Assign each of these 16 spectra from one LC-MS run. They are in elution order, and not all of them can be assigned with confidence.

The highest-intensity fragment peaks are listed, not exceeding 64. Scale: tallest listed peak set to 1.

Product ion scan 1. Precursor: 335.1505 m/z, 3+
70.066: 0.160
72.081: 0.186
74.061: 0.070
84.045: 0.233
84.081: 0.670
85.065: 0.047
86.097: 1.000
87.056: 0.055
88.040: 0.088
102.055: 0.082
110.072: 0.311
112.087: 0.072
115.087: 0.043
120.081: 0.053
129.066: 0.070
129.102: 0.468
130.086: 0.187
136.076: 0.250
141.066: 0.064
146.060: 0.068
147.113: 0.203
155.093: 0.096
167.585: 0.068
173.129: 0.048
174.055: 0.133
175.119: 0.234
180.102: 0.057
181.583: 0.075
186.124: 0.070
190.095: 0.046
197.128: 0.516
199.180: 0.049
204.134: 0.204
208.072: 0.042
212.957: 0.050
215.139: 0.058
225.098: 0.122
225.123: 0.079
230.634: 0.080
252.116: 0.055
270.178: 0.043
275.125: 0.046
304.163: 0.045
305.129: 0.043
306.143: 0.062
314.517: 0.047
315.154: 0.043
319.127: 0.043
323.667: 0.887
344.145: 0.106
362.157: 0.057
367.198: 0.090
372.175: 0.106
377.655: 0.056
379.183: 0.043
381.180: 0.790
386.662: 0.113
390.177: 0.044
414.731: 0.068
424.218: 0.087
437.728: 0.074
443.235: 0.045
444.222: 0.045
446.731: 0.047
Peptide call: SHHW[+31.9898]GYGK
ID confidence: 90%
Alternative assignments: none
Molecular formula: C45H58N14O13
Calculated monoisotopic mass: 1002.4308 Da
Bonds covered: 7 of 7
Order not fixed by the main ion series: none
Fragment assignments:
147.113	y1
74.061	y1(2+)
204.134	y2
367.198	y3
424.218	y4
390.177	y6(2+)
306.143	y7(3+)
225.098	b2
362.157	b3
181.583	b3(2+)
319.127	b5(2+)
129.102	y1-H2O
130.086	y1-NH3
186.124	y2-H2O
344.145	b3-H2O
84.081	imm K-NH3
110.072	imm H
136.076	imm Y

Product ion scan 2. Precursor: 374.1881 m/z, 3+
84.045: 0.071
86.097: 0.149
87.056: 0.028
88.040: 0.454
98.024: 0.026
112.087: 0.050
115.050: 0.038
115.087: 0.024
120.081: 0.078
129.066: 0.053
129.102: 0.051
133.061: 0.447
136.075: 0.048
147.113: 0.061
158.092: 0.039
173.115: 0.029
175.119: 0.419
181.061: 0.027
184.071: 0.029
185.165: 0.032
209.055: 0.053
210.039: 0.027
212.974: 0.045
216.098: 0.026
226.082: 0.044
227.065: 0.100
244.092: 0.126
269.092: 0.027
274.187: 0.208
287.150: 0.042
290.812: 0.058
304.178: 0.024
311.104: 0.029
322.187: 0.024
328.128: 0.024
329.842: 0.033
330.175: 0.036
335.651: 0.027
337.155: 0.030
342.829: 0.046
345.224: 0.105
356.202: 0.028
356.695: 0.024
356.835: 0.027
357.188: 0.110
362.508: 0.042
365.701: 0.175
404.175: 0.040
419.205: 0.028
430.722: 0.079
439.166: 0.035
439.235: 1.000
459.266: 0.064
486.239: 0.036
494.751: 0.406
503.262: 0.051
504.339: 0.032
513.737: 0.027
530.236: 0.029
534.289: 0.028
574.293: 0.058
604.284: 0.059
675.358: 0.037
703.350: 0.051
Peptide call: DQFRDNAVR
ID confidence: 99%
Alternative assignments: none
Molecular formula: C46H73N17O16
Calculated monoisotopic mass: 1119.5421 Da
Bonds covered: 8 of 8
Peptide ends: one end was not made by the enzyme
Order not fixed by the main ion series: none
Fragment assignments:
175.119	y1
274.187	y2
345.224	y3
173.115	y3(2+)
459.266	y4
574.293	y5
365.701	y6(2+)
439.235	y7(2+)
503.262	y8(2+)
244.092	b2
158.092	y1-NH3
356.695	y6-H2O(2+)
357.188	y6-NH3(2+)
430.722	y7-NH3(2+)
494.751	y8-NH3(2+)
226.082	b2-H2O
227.065	b2-NH3
530.236	b4-NH3
88.040	a1
216.098	a2
304.178	int. FR
419.205	int. FRD
84.045	imm Q-NH3
87.056	imm N
112.087	imm R-NH3
120.081	imm F

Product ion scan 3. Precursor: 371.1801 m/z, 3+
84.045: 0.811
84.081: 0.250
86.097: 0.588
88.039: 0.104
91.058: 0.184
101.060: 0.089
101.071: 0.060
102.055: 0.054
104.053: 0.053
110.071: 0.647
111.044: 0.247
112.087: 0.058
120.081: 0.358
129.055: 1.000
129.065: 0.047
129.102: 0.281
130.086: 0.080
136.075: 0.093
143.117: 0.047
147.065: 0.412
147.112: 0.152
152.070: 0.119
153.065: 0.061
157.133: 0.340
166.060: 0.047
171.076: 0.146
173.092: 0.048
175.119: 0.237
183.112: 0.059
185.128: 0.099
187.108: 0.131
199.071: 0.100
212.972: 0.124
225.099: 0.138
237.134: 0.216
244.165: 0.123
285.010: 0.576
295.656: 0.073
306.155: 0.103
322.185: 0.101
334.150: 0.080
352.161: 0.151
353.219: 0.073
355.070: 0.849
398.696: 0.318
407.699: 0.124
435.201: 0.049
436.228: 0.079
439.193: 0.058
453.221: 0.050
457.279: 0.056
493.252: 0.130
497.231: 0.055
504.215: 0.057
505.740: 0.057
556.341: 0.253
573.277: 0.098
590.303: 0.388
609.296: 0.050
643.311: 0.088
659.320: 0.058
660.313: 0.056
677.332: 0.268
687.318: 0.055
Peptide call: TD[-18.0106]VHSPGNFR
ID confidence: 75%
Alternative assignments: T[-18.0106]DVHSPGNFR 10%
The fragments leave the site open.
Fragment assignments (first sequence):
175.119	y1
322.185	y2
436.228	y3
493.252	y4
590.303	y5
295.656	y5(2+)
677.332	y6
407.699	y7(2+)
505.740	y9(2+)
199.071	b2
435.201	b4
573.277	y5-NH3
659.320	y6-H2O
660.313	y6-NH3
398.696	y7-H2O(2+)
497.231	y9-NH3(2+)
504.215	b5-H2O
171.076	a2
334.150	int. D[-18.0106]VH
110.071	imm H
112.087	imm R-NH3
120.081	imm F

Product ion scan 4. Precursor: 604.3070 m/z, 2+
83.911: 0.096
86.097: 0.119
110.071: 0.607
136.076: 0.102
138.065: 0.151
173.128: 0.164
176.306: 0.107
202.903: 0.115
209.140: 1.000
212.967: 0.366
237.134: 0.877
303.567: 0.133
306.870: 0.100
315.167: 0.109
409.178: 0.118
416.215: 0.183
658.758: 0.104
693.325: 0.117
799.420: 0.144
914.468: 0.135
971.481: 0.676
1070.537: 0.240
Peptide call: HVGDLGNVTAD[-18.0106]K
ID confidence: 80%
Alternative assignments: HVGDLGNVT[-18.0106]ADK 10%
The fragments leave the site open.
Fragment assignments (first sequence):
315.167	y3
416.215	y4
799.420	y8
914.468	y9
971.481	y10
1070.537	y11
237.134	b2
409.178	b4
693.325	b7
209.140	a2
86.097	imm L/I
110.071	imm H

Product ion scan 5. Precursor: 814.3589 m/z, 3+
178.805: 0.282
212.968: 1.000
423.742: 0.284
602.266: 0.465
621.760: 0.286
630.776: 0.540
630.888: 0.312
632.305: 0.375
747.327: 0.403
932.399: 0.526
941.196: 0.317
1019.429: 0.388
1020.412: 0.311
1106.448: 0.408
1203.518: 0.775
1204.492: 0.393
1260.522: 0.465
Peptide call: unidentified

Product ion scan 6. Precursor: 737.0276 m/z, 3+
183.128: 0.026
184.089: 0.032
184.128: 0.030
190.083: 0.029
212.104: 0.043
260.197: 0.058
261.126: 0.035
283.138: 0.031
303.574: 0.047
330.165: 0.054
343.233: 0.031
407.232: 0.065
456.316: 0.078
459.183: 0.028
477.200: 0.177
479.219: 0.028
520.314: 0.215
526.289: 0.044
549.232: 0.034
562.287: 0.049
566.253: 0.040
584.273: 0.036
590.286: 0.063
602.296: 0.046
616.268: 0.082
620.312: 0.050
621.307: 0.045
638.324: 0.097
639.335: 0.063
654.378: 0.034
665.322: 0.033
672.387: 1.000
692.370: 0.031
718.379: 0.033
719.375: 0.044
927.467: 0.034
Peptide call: GGPAGQAVPGPSSASVLGTPNSQNG picked at isotope +2
ID confidence: 60%
Alternative assignments: none
Fragment assignments:
190.083	y2
616.268	y6
212.104	b3
283.138	b4
638.324	b8
620.312	b8-H2O
621.307	b8-NH3

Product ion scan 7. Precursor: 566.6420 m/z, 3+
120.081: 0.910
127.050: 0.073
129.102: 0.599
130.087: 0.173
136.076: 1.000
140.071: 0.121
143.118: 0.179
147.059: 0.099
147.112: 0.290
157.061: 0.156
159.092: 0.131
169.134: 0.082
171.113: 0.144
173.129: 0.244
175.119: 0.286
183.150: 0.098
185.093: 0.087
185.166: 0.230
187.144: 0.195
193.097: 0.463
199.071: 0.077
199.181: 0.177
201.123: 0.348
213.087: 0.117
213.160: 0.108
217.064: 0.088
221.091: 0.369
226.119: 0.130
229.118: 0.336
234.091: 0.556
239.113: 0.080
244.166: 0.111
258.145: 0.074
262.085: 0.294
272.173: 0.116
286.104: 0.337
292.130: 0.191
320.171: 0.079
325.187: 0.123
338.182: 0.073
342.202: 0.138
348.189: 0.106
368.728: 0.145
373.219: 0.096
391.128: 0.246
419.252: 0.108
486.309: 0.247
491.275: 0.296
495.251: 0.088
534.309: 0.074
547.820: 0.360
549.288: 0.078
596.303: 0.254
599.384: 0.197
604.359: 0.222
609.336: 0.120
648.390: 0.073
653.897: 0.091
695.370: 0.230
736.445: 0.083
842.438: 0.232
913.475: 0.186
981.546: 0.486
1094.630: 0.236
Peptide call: SC[+71.0371]EVIIGSTHILTPR picked at isotope +1
ID confidence: 99%
Alternative assignments: none
Molecular formula: C73H125N21O23S
Calculated monoisotopic mass: 1695.8978 Da
Bonds covered: 12 of 14
Order not fixed by the main ion series: S1-C2, G7-S8
Fragment assignments:
175.119	y1
272.173	y2
373.219	y3
486.309	y4
599.384	y5
736.445	y6
368.728	y6(2+)
419.252	y7(2+)
981.546	y9
491.275	y9(2+)
1094.630	y10
547.820	y10(2+)
604.359	y11(2+)
653.897	y12(2+)
262.085	b2
391.128	b3
234.091	a2
258.145	int. IGS
342.202	int. EVI

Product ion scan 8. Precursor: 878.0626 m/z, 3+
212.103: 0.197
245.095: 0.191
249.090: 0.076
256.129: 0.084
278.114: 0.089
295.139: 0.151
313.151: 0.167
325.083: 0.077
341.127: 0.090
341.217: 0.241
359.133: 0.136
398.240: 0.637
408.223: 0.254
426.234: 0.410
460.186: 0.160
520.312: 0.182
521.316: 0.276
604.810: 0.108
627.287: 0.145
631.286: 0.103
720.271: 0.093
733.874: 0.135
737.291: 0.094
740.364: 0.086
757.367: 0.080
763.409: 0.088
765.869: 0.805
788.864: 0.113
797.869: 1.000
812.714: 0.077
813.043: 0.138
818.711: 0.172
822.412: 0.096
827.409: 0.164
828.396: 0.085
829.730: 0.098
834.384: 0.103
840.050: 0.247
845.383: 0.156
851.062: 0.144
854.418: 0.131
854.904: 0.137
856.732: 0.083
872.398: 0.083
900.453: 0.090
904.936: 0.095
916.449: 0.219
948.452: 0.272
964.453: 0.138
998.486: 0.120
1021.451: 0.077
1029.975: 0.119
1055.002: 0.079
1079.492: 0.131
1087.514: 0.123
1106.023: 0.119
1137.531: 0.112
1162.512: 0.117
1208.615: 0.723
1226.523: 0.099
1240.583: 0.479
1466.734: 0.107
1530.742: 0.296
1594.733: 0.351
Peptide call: NPM[+15.9949]TNYSTIPTAVM[+31.9898]DHSISAFMR
ID confidence: 30%
Alternative assignments: NPM[+15.9949]TNYSTIPTAVMDHSISAFM[+31.9898]R 10%
The fragments leave the site open.
Fragment assignments (first sequence):
1226.523	y10
1594.733	y14
797.869	y14(2+)
854.418	y15(2+)
904.936	y16(2+)
948.452	y17(2+)
1029.975	y18(2+)
1137.531	y20(2+)
840.050	y22(3+)
212.103	b2
460.186	b4
737.291	b6
788.864	y14-H2O(2+)
295.139	b3-CH4SO
341.127	b3-H2O
720.271	b6-NH3
856.732	precursor-CH4SO(3+)
872.398	precursor-NH3(3+)

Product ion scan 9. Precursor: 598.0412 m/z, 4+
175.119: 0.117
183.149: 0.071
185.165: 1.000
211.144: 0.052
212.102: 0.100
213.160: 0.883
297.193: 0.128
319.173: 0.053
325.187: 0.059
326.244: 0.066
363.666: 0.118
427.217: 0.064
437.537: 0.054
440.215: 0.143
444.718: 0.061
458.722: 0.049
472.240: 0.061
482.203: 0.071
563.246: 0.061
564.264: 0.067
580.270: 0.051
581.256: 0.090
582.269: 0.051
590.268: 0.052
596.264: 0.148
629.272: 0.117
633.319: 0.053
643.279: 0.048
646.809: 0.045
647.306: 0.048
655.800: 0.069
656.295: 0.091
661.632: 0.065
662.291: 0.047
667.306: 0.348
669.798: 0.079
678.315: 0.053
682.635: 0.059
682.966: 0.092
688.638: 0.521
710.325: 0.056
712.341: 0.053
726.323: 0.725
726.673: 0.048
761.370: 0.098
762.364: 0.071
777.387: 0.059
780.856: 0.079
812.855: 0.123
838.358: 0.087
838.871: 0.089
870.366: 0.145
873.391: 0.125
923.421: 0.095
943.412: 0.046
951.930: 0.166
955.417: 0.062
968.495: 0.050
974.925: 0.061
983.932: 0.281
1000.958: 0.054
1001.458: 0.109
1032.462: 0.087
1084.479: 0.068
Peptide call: LVLPGGIDTHTHM[+15.9949]QFPFM[+31.9898]GSR
ID confidence: 90%
Alternative assignments: none
Molecular formula: C105H161N29O31S2
Calculated monoisotopic mass: 2388.1355 Da
Bonds covered: 14 of 20
Order not fixed by the main ion series: L1-V2, G6-I7, T9-T11, H12-M13, G19-S20
Fragment assignments:
175.119	y1
319.173	y3
482.203	y4
629.272	y5
726.323	y6
363.666	y6(2+)
873.391	y7
1001.458	y8
643.279	y10(2+)
812.855	y13(2+)
870.366	y14(2+)
955.417	y16(2+)
983.932	y17(2+)
656.295	y17(3+)
1032.462	y18(2+)
688.638	y18(3+)
213.160	b2
326.244	b3
780.856	y13-CH4SO(2+)
923.421	y16-CH4SO(2+)
951.930	y17-CH4SO(2+)
974.925	y17-H2O(2+)
185.165	a2
183.149	int. LP-CO
211.144	int. LP
212.102	int. PGG
325.187	int. LPGG
440.215	int. PGGID

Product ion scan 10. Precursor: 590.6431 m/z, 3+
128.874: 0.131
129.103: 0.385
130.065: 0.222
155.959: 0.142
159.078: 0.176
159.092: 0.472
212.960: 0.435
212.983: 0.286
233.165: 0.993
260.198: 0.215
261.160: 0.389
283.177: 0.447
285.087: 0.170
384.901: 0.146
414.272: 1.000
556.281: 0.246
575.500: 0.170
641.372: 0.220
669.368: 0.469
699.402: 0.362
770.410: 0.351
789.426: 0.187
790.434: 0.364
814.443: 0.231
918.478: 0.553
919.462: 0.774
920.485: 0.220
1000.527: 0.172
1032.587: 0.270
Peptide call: NRPTSITWDGLDPGKL
ID confidence: 90%
Alternative assignments: none
Molecular formula: C78H124N22O25
Calculated monoisotopic mass: 1768.9108 Da
Bonds covered: 7 of 15
Peptide ends: one end was not made by the enzyme
Order not fixed by the main ion series: N1-S5, G10-D12, P13-G14, K15-L16
Fragment assignments:
260.198	y2
414.272	y4
699.402	y7
814.443	y8
1000.527	y9
556.281	b5
669.368	b6
770.410	b7
641.372	a6
283.177	int. PGK
159.092	imm W

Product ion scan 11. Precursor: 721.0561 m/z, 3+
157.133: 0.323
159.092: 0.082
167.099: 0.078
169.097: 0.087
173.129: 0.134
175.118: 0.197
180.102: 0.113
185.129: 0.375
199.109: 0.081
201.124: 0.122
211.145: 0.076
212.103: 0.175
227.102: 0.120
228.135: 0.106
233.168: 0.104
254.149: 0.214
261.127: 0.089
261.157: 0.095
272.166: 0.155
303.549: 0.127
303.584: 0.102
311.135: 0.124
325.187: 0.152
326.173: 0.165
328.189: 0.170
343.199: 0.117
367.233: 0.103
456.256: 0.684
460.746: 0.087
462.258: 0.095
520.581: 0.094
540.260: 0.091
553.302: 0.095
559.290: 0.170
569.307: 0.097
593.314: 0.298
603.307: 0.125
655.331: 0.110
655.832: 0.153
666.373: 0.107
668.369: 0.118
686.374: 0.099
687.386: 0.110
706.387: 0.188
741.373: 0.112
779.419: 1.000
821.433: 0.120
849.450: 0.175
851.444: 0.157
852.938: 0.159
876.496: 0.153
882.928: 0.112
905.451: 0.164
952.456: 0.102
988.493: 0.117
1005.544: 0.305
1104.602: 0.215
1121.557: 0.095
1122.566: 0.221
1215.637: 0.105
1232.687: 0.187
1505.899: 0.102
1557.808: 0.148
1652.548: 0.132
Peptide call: ALASLM[+15.9949]PEVQVEGLLHPSPR picked at isotope +1
ID confidence: 99%
Alternative assignments: none
Molecular formula: C95H158N26O29S
Calculated monoisotopic mass: 2159.1409 Da
Bonds covered: 12 of 19
Order not fixed by the main ion series: A1-L2, A3-S4, L5-M6, P7-E8, G13-L14, P17-P19
Fragment assignments:
175.118	y1
456.256	y4
593.314	y5
706.387	y6
876.496	y8
1005.544	y9
1104.602	y10
1232.687	y11
666.373	y12(2+)
1557.808	y14
779.419	y14(2+)
185.129	b2
343.199	b4
603.307	b6
852.938	b16(2+)
1215.637	y11-NH3
325.187	b4-H2O
157.133	a2
173.129	int. SL-CO
199.109	int. PE-CO
201.124	int. SL
227.102	int. PE
228.135	int. VQ
261.127	int. LM[+15.9949]

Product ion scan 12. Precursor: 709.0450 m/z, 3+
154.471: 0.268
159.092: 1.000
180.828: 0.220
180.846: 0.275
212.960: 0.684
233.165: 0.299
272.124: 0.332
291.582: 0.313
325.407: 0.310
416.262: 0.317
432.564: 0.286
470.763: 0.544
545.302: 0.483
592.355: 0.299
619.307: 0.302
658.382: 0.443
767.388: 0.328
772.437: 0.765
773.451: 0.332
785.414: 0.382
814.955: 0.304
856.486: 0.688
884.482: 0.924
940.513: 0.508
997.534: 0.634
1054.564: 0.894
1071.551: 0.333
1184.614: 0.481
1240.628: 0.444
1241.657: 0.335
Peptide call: ERDILGTVWGGPANLEAVAR picked at isotope +1
ID confidence: 90%
Alternative assignments: none
Molecular formula: C93H150N28O29
Calculated monoisotopic mass: 2123.1124 Da
Bonds covered: 9 of 19
Order not fixed by the main ion series: E1-T7, P12-A13, A17-R20
Fragment assignments:
416.262	y4
545.302	y5
658.382	y6
772.437	y7
940.513	y9
470.763	y9(2+)
997.534	y10
1054.564	y11
1240.628	y12
785.414	b7
884.482	b8
1184.614	b11
856.486	a8
159.092	imm W

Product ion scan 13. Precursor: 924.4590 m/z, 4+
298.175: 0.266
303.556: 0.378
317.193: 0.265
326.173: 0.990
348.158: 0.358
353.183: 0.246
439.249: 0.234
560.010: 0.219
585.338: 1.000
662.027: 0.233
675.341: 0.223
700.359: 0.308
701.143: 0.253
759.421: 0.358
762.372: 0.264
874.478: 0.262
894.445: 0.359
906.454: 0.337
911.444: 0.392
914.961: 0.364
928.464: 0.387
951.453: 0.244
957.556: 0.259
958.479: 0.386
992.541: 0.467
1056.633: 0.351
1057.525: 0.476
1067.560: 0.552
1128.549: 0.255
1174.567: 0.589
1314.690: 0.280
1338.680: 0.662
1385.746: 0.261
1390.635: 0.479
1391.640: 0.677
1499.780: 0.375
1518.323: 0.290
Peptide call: AEPTPVASSAPPASSLYSSPVNSSAPLAEDIDPELAR picked at isotope +1
ID confidence: 55%
Alternative assignments: none
Fragment assignments:
585.338	y5
700.359	y6
928.464	y8
1057.525	y9
1128.549	y10
1338.680	y12
911.444	b10
298.175	int. TPV
353.183	int. SAPP

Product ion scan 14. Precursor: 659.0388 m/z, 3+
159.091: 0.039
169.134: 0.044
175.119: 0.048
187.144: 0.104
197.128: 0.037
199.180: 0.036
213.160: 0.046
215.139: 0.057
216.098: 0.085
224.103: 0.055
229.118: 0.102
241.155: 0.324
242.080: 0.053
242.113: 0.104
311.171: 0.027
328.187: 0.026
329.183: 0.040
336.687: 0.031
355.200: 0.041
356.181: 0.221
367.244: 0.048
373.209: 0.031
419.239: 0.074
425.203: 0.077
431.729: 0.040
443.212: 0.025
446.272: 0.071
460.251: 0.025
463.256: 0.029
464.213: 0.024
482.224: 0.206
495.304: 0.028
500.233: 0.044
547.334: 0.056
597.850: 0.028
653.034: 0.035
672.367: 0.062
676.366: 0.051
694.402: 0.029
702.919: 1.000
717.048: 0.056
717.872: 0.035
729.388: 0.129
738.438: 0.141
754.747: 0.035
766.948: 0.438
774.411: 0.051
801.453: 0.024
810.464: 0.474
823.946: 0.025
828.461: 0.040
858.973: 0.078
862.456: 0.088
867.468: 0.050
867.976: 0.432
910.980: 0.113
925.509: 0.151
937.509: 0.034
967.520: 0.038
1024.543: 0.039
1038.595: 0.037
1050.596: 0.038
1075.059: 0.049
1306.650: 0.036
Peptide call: [+27.9949]-VLDSGAPIRIPVGPETLGR
ID confidence: 85%
Alternative assignments: none
Molecular formula: C87H147N25O27
Calculated monoisotopic mass: 1974.0898 Da
Bonds covered: 13 of 18
Order not fixed by the main ion series: V1-L2, P7-I8, P14-E15, T16-G18
Fragment assignments:
175.119	y1
446.272	y4
672.367	y6
336.687	y6(2+)
729.388	y7
828.461	y8
925.509	y9
463.256	y9(2+)
1038.595	y10
597.850	y11(2+)
702.919	y13(2+)
738.438	y14(2+)
766.948	y15(2+)
810.464	y16(2+)
867.976	y17(2+)
241.155	b2
356.181	b3
443.212	b4
500.233	b5
937.509	b9
1050.596	b10
694.402	y13-NH3(2+)
801.453	y16-H2O(2+)
858.973	y17-H2O(2+)
425.203	b4-H2O
482.224	b5-H2O
460.251	b9-H2O(2+)
213.160	a2
328.187	a3
653.034	precursor-H2O(3+)
169.134	int. PV-CO
187.144	int. TL-CO
197.128	int. PV
215.139	int. TL
216.098	int. SGA
229.118	int. LD
367.244	int. PIR

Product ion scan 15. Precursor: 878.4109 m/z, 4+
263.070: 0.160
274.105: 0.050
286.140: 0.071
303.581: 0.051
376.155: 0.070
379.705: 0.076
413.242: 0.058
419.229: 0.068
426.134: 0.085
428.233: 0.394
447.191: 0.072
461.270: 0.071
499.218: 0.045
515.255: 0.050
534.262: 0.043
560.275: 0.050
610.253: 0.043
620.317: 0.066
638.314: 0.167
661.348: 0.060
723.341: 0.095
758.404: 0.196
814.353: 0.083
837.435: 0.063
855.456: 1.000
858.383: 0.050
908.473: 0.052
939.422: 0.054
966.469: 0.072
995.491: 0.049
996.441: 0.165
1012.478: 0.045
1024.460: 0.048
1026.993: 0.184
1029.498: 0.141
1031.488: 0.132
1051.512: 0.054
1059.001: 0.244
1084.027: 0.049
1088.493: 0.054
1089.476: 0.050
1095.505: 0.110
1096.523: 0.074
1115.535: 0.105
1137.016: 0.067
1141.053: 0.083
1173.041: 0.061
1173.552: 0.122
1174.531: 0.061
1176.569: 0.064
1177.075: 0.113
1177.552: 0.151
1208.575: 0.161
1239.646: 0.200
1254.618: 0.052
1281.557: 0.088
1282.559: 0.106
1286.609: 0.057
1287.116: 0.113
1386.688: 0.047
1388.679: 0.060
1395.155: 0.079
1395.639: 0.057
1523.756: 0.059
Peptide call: ALIDM[+15.9949]YSEGVADLGEMIM[+31.9898]HFPLC[+71.0371]PPAEKDAK
ID confidence: 45%
Alternative assignments: ALIDM[+15.9949]YSEGVADLGEM[+31.9898]IMHFPLC[+71.0371]PPAEKDAK 45%
The fragments leave the site open.
Fragment assignments (first sequence):
461.270	y4
661.348	y6
758.404	y7
379.705	y7(2+)
855.456	y8
428.233	y8(2+)
1029.498	y9
515.255	y9(2+)
1239.646	y11
620.317	y11(2+)
1386.688	y12
1523.756	y13
1059.001	y18(2+)
1115.535	y19(2+)
1173.041	y20(2+)
1208.575	y21(2+)
1286.609	y23(2+)
413.242	b4
560.275	b5
723.341	b6
939.422	b8
996.441	b9
1095.505	b10
1281.557	b12
837.435	y8-H2O
419.229	y8-H2O(2+)
1012.478	y9-NH3
263.070	int. DM[+15.9949]
274.105	int. SEG
286.140	int. EGV
376.155	int. IDM[+15.9949]
426.134	int. DM[+15.9949]Y
638.314	int. PPAEKD
1173.552	y20(2+) M+1
1282.559	b12 M+1
1287.116	y23(2+) M+1

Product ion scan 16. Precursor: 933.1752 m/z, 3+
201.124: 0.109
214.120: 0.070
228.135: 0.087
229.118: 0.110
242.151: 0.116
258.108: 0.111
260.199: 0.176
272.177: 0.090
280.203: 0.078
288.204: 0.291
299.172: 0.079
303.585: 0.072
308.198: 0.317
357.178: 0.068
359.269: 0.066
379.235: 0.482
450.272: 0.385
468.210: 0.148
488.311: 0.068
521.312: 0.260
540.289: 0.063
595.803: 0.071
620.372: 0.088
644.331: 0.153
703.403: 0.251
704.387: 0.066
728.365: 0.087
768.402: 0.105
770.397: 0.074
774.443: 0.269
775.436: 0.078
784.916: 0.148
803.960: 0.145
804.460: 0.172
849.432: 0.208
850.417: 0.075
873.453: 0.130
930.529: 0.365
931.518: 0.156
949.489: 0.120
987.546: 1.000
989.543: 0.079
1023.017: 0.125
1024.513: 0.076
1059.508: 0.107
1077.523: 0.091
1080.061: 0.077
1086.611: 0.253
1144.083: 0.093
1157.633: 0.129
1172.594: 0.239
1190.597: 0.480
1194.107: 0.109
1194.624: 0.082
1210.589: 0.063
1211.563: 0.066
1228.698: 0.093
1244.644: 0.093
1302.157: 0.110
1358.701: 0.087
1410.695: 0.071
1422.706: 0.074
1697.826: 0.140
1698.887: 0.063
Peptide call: WLSWTAQGFLPPLAAAVGGVASQEVLK picked at isotope +1
ID confidence: 90%
Alternative assignments: none
Molecular formula: C132H202N32O35
Calculated monoisotopic mass: 2795.5010 Da
Bonds covered: 12 of 26
Order not fixed by the main ion series: W1-F9, P11-A14, G19-V20, S22-Q23, L26-K27
Fragment assignments:
260.199	y2
359.269	y3
488.311	y4
703.403	y6
774.443	y7
930.529	y9
987.546	y10
1086.611	y11
1157.633	y12
1228.698	y13
803.960	y17(2+)
1077.523	b9
1190.597	b10
1059.508	b9-H2O
1172.594	b10-H2O
272.177	a2
214.120	int. AAA
228.135	int. AVG
242.151	int. AAV
299.172	int. AAVG
308.198	int. LPP
357.178	int. QEV
379.235	int. PPLA
450.272	int. PPLAA
521.312	int. PPLAAA
804.460	y17(2+) M+1

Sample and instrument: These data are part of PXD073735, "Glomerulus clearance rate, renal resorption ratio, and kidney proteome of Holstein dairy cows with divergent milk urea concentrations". The sample originates from Bos taurus. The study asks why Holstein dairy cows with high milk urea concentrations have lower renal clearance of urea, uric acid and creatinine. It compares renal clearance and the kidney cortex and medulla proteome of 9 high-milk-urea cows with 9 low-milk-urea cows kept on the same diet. The sample: strain: German Holstein; material: kidney cortex and medulla; medium: total mixed ration, 15% crude protein. The peptides result from digestion with trypsin. Source instrument: Q Exactive HF.